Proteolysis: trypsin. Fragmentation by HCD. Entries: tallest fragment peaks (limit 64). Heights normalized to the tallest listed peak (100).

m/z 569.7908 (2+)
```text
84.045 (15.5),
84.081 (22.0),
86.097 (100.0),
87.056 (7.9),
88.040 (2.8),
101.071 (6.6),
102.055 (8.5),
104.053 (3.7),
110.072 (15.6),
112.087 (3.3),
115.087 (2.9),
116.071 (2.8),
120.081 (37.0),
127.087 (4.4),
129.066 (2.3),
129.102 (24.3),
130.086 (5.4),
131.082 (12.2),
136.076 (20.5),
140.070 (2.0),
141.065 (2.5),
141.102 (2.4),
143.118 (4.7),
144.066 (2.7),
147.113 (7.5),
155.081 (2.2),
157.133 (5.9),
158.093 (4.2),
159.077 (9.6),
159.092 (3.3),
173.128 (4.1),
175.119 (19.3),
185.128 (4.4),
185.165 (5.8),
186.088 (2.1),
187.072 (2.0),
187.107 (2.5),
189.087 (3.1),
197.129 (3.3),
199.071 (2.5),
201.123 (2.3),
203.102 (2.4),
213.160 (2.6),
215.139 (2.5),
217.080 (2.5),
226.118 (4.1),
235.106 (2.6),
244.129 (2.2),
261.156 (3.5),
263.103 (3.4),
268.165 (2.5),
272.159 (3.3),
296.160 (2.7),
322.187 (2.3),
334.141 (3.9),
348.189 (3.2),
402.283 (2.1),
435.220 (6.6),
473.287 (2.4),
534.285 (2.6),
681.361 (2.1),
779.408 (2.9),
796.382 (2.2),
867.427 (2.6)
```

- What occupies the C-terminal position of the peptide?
  Lysine, i.e. K.

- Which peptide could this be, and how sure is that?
  SAIADFVSSNK (confidence 0.99)

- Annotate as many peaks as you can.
  - imm(K-NH3), 84.08
- imm(L/I), 86.10
- imm(N), 87.06
- imm(D), 88.04
- imm(F), 120.08
- y1-H2O, 129.10
- y1-NH3, 130.09
- a2, 131.08
- b2-H2O, 141.07
- y1, 147.11
- internal AI-CO, 157.13
- b2, 159.08
- internal AI, 185.13
- internal AD, 187.07
- internal VS, 187.11
- internal DF-CO, 235.11
- y2-NH3, 244.13
- y2, 261.16
- internal DF, 263.10
- b3, 272.16
- internal ADF, 334.14
- y3, 348.19
- y4, 435.22
- y5, 534.29
- y6, 681.36
- y7, 796.38
- y8, 867.43

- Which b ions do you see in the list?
  b2 and b3.